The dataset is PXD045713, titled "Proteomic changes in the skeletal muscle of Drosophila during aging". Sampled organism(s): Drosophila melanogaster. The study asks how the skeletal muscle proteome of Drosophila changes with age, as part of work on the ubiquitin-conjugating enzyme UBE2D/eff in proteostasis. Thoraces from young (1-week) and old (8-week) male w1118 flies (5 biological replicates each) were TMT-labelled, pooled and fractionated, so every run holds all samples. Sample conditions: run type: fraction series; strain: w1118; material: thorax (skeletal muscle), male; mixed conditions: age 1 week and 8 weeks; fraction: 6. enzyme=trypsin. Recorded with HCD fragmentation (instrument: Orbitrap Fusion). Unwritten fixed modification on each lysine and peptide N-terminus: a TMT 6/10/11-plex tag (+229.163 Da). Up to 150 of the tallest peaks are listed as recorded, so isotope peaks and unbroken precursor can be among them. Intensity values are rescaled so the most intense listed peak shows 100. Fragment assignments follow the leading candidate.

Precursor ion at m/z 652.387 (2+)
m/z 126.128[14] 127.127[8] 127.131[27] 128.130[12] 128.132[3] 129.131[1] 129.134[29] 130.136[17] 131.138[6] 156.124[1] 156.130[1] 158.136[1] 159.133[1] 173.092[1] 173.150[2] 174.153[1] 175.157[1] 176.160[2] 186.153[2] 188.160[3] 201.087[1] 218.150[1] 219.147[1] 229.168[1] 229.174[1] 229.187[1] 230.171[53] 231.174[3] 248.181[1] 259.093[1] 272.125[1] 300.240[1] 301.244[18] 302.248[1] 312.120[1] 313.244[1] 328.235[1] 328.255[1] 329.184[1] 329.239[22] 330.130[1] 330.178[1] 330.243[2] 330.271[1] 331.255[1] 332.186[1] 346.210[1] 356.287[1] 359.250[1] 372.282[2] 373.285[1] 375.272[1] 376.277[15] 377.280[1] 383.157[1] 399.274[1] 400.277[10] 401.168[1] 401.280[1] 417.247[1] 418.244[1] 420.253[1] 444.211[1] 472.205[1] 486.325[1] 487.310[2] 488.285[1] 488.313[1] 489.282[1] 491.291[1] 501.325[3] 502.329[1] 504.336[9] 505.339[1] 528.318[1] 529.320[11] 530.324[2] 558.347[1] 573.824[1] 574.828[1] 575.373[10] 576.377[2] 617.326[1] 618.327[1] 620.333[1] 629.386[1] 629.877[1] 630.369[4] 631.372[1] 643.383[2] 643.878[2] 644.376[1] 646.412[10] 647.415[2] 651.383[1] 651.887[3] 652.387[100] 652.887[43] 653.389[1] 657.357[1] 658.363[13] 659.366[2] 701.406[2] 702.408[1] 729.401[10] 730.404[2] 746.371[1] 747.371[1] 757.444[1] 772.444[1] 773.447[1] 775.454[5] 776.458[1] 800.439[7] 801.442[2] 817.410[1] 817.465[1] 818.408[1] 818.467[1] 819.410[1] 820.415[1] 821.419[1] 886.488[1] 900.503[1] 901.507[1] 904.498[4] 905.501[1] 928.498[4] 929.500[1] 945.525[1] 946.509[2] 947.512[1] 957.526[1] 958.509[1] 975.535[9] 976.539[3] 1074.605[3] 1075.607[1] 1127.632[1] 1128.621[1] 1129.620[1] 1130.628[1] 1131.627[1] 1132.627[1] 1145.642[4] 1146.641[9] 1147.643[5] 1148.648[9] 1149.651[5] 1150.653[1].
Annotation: 376.277: y1 +K | 504.336: y2 +Q | 575.373: y3 +A | 646.412: y4 +A | 775.454: y5 +E | 904.498: y6 +E | 975.535: y7 +A | 329.239: b1 +V | 400.277: b2 +A | 529.320: b3 +E | 658.363: b4 +E | 729.401: b5 +A | 800.439: b6 +A | 928.498: b7 +Q | 359.250: y1-NH3 | 486.325: y2-H2O | 487.310: y2-NH3 | 558.347: y3-NH3 | 629.386: y4-NH3 | 757.444: y5-H2O | 886.488: y6-H2O | 957.526: y7-H2O | 958.509: y7-NH3 | 301.244: a1 | 372.282: a2 | 501.325: a3 | 630.369: a4 | 701.406: a5 | 772.444: a6 | 900.503: a7 | 643.383: parent-H2O^2 | 652.387: parent^2 | 173.092: AE-CO internal | 201.087: AE internal | 259.093: EE internal | 272.125: EAA internal | 312.120: AEE-H2O internal | 330.130: AEE internal | 401.168: AEEA internal | 230.171: tag ion | 126.128: tag reporter | 127.127: tag reporter | 127.131: tag reporter | 128.130: tag reporter | 128.132: tag reporter | 129.131: tag reporter | 129.134: tag reporter | 130.136: tag reporter | 131.138: tag reporter | 231.174: tag ion iso1 | 302.248: a1 iso1 | 330.243: b1 iso1 | 373.285: a2 iso1 | 377.280: y1 iso1 | 401.280: b2 iso1 | 488.313: y2-NH3 iso1 | 502.329: a3 iso1 | 505.339: y2 iso1 | 530.324: b3 iso1 | 576.377: y3 iso1 | 631.372: a4 iso1 | 647.415: y4 iso1 | 652.887: parent^2 iso1 | 653.389: parent^2 iso2 | 659.366: b4 iso1 | 702.408: a5 iso1 | 730.404: b5 iso1 | 773.447: a6 iso1 | 776.458: y5 iso1 | 801.442: b6 iso1 | 901.507: a7 iso1 | 905.501: y6 iso1 | 929.500: b7 iso1 | 976.539: y7 iso1
Peptide: VAEEAAQK
Confidence in the match: 0.99
Share of listed intensity explained: 87%
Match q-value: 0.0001
Source protein: Uncharacterized protein CG45076 (CG45076, C0HK92)
Organism: Drosophila melanogaster
Neutral mass: 1302.759 Da